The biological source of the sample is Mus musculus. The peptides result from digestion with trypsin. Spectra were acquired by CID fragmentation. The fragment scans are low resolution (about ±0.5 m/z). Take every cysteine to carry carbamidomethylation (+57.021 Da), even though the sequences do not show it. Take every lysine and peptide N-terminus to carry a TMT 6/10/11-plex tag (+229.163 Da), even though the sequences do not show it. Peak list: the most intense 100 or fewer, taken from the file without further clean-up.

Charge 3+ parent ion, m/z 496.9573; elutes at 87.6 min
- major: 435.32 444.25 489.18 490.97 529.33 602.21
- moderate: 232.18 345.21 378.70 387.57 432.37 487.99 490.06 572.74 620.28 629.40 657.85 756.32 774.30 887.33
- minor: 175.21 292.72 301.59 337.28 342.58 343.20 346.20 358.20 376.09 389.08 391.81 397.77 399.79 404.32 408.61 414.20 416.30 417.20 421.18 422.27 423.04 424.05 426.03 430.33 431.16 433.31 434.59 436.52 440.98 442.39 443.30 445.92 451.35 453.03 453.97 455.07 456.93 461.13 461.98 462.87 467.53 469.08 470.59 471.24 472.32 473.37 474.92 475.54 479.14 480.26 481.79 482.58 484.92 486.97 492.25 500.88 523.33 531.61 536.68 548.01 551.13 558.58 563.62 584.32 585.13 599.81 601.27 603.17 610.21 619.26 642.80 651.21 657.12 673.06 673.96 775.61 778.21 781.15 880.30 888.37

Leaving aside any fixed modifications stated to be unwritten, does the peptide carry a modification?
No, none to report.

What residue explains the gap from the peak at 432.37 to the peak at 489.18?
The gap is 56.81, which matches glycine (G), residue mass 57.02.

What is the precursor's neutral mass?
The value is 1487.850 Da, the product of (m/z − 1.00728) and 3.

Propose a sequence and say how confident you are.
NSLETLLGSIGR 0.99

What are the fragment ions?
b6^2+ 444.25
b6-H2O^2+ 435.32
y5 489.18
parent-H2O^3+ 490.97
b8^2+ 529.33
y6 602.21
y4 432.37
b6 887.33
b10-H2O^2+ 620.28
b9^2+ 572.74
y5 M+1 490.06
b5 774.30
b10^2+ 629.40
b11^2+ 657.85
y2 232.18
b5-H2O 756.32
y3 345.21
b7^2+ 500.88
y6 M+1 603.17
y5-H2O 471.24
b6 M+1 888.37
y4 M+1 433.31
y8^2+ 408.61
y6^2+ 301.59
y1 175.21
y5-H2O M+1 472.32

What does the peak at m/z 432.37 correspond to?
m/z: 432.37 | Ion: y4 | Description: the last 4 residues (SIGR), charge 1+

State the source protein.
COMM domain-containing protein 3 (Commd3, Q63829), residues 109 to 120.